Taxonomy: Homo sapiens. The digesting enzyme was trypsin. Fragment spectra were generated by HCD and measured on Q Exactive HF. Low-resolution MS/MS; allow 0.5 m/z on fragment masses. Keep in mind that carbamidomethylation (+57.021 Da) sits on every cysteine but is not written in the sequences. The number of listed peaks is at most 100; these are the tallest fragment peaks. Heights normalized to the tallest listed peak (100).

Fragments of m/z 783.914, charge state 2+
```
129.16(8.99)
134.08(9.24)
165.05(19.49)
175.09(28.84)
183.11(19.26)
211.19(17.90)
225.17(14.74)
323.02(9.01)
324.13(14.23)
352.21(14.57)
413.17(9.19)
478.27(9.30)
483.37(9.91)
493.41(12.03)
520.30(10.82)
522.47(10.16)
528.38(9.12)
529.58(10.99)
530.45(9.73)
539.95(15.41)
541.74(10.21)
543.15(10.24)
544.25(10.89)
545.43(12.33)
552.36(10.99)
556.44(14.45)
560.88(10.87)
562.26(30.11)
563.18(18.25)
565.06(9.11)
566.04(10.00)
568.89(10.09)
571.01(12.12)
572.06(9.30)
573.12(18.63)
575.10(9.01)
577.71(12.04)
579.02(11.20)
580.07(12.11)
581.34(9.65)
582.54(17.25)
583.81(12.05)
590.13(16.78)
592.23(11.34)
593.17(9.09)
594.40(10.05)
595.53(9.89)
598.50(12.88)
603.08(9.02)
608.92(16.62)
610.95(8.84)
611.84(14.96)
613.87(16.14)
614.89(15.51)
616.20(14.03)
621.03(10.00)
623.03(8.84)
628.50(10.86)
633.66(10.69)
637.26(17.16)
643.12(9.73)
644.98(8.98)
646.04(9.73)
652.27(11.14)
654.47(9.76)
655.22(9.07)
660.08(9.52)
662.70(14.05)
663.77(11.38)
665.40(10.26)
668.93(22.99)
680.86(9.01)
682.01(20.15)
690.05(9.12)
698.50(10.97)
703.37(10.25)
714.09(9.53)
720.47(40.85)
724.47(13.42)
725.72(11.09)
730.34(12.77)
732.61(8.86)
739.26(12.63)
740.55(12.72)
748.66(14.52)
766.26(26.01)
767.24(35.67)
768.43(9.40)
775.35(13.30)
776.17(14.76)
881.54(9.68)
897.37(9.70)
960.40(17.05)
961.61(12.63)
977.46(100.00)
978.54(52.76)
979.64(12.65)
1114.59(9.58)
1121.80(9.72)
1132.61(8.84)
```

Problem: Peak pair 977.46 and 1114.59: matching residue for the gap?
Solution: Gap of 137.13 observed, consistent with residue mass 137.06 for histidine (H).

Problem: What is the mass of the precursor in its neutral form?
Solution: Taking the proton mass 1.00728 off the m/z and then multiplying by 2 gives 1565.813 Da.

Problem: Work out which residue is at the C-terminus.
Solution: R, arginine.

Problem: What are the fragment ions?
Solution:
175.09 → y_1+ +R
767.24 → y_6+
977.46 → y_8+ +PI
1114.59 → y_9+ +H
211.19 → b_2+ +PL
590.13 → b_6+
573.12 → b_6-NH3+
183.11 → a_2+
562.26 → a_6+ or b_11-H2O++
768.43 → y_6+ isotope
978.54 → y_8+ isotope

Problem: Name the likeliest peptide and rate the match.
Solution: PLANGHPILNNNHR
Match confidence: 0.99

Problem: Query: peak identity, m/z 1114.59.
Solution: Ion: y_9+. m/z: 1114.59. Corresponds to the last 9 residues (HPILNNNHR), charge 1+.

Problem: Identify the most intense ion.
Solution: mz=977.46; ion=y_8+; description=the last 8 residues (PILNNNHR), charge 1+